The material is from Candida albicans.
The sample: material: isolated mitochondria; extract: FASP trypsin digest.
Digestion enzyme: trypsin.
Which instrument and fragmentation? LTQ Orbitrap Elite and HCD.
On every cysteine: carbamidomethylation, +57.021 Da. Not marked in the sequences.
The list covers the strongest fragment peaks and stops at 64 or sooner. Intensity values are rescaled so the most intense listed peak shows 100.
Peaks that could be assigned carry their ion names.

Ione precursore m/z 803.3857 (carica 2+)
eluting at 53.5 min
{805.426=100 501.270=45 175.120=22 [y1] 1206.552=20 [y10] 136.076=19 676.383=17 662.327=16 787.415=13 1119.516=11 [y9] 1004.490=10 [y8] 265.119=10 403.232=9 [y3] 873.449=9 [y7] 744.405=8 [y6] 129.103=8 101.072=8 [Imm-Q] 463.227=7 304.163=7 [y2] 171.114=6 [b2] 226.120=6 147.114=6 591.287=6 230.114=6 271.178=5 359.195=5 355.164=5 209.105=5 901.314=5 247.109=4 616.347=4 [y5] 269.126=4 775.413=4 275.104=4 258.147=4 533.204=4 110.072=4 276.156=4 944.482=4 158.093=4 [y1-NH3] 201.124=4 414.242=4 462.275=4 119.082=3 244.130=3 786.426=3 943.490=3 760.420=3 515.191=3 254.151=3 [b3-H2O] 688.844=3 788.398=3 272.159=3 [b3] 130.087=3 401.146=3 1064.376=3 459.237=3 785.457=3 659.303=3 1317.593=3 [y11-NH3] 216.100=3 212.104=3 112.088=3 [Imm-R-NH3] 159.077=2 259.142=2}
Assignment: LGTQSDMEQNVVER (prob. 99%)
Precursor error: +6.5 ppm
Measured neutral mass: 1604.757 Da
Stretches of unproven order: L1-G2, N10-V11